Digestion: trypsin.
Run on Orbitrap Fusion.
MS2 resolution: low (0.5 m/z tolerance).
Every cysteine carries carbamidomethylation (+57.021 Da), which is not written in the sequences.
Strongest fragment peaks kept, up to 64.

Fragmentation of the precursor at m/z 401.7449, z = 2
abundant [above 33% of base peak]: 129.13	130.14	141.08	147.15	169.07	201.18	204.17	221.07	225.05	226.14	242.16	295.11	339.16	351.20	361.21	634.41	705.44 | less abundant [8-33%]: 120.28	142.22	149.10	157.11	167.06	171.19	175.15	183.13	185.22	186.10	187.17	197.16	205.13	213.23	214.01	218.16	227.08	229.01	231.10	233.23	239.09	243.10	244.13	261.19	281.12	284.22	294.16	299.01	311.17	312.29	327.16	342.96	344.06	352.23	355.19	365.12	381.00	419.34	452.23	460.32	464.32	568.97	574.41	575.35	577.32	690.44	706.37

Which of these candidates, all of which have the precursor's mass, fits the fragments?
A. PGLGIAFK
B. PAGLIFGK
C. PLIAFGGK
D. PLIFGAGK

B, that is, PAGLIFGK. Ion matches (b and y): 4 for A, 11 for B, 4 for C and 4 for D.

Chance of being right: 99%
Peaks accounted for: y1 147.15, y2 204.17, y3 351.20, y4 464.32, y5 577.32, y6 634.41, y7 705.44, b2 169.07, b4 339.16, b5 452.23, y1-H2O 129.13, a2 141.08, y3 13C 352.23, y7 13C 706.37